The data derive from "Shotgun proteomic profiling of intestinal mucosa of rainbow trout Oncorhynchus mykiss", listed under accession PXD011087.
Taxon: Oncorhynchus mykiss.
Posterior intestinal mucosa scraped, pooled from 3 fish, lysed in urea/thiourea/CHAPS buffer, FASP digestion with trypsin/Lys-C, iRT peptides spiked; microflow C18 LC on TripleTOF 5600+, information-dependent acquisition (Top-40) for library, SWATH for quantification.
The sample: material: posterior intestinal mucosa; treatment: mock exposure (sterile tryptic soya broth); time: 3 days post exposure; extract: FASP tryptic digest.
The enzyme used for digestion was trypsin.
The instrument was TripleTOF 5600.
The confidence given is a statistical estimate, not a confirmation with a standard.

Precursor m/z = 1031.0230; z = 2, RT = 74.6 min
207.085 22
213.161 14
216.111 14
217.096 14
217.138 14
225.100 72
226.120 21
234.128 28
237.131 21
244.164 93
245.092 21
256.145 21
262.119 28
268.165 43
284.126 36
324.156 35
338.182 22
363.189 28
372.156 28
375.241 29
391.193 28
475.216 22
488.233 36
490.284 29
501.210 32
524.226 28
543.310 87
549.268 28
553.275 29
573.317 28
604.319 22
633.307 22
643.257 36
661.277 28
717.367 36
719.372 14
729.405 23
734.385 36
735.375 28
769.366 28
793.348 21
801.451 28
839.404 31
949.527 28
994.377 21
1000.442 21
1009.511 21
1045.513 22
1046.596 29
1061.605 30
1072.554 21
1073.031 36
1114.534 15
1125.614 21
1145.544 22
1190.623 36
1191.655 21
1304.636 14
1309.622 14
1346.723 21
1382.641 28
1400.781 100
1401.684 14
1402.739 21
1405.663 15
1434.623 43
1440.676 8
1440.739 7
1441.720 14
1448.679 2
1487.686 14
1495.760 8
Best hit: HSFMGTPLEITLPFDLSR
Posterior probability: 0.90
Error: -4.2 ppm
Bonds covered: 6 of 17
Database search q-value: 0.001
Observed mass: 2060.031 Da
What each peak is:
207.09 b2-18
225.10 b2
375.24 y3
643.26 b6-18
661.28 b6
717.37 y6-17
734.39 y6
1000.44 b9
1061.61 y9
1190.62 y10
1400.78 y12